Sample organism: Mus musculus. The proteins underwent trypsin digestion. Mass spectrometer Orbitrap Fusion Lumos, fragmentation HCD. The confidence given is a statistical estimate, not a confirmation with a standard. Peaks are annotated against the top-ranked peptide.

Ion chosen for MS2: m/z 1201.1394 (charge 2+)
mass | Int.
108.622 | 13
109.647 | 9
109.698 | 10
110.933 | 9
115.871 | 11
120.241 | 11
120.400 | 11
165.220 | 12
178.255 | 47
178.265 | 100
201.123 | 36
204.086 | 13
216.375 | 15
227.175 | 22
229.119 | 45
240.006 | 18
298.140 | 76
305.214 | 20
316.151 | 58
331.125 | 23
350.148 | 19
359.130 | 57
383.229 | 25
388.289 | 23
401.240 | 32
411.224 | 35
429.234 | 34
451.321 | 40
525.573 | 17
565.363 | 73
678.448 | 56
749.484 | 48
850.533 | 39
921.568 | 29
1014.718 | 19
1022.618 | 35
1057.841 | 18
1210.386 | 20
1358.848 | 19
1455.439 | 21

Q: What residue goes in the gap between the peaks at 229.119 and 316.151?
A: Gap of 87.032 observed, consistent with residue mass 87.032 for serine (S).

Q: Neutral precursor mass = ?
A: The neutral mass is 2400.264 Da, from (m/z − 1.00728) × 2.

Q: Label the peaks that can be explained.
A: y1 (451.321), y2 (565.363), y3 (678.448), y4 (749.484), y5 (850.533), y6 (921.568), y7 (1022.618), b2 (229.119), b3 (316.151), b4 (429.234), b3-H2O (298.140), b4-H2O (411.224), a2 (201.123), a4 (401.240), internal-II (227.175), internal-SQD (331.125), internal-WY (350.148), intact tag (305.214)

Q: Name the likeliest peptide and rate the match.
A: IDSIISQDSAWYTATAINK(tmtpro) (prob. 0.99)

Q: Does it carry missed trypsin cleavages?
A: No missed cleavages.

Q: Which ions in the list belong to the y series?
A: y1, y2, y3, y4, y5, y6 and y7.